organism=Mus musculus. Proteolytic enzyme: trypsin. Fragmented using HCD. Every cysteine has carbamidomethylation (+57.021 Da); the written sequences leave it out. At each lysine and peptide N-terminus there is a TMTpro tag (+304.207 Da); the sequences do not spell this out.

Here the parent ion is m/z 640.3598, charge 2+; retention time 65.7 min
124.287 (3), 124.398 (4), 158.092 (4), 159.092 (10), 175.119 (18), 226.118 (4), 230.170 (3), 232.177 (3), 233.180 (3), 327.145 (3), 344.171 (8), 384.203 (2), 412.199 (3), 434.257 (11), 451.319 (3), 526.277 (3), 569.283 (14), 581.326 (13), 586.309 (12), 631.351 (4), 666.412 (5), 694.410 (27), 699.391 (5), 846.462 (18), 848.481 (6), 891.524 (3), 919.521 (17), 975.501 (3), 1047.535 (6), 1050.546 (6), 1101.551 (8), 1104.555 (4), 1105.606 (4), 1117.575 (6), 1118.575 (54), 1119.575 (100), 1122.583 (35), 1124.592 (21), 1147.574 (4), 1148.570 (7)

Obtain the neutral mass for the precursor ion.
With 1.00728 as the proton mass, (m/z − 1.00728) × 2 = 1278.705 Da.

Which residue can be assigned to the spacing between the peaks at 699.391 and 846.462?
Observed 147.071, residue mass 147.068, matched to phenylalanine (F).

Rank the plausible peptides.
EFLPGAWR
Assignment confidence: 99%

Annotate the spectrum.
y1-NH3 158.092
W immonium 159.092
y1 175.119
internal PGA 226.118
y2-NH3 344.171
internal PGAW 412.199
b1 434.257
y5-NH3 569.283
b2 581.326
y5 586.309
precursor-H2O(2+) 631.351
a3 666.412
b3 694.410
y6 699.391
y7 846.462
b5 848.481
a6 891.524
b6 919.521
b7 1105.606

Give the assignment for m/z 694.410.
m/z 694.410 corresponds to b3, i.e. the first 3 residues (EFL), charge 1+.

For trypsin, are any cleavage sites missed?
The peptide contains none.

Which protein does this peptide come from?
Choline kinase alpha (Chka, O54804), residues 93 to 100.